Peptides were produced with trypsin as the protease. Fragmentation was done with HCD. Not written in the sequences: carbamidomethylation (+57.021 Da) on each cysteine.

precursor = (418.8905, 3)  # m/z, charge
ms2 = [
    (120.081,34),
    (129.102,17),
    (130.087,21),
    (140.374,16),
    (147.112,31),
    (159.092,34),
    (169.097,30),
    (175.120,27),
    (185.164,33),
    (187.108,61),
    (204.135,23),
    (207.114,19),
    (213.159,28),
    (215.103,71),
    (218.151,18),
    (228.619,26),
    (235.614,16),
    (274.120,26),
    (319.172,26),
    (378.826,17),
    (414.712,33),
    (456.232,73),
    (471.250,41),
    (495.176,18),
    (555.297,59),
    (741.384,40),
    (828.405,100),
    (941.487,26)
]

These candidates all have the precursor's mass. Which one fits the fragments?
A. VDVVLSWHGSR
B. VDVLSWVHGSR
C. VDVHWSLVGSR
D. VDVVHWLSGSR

Final answer: B, VDVLSWVHGSR. Totals of matched b and y ions: 7 for A, 11 for B, 5 for C and 5 for D.

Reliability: high
Peak identities: y7 = 828.405 | y4 = 456.232 | b2 = 215.103 | a2 = 187.108 | y5 = 555.297 | y8(2+) = 471.250 | y6 = 741.384 | imm W = 159.092 | int. VL-CO = 185.164 | y7(2+) = 414.712 | int. VL = 213.159 | y1 = 175.120 | y3 = 319.172 | int. SW = 274.120 | y8 = 941.487 | y4(2+) = 228.619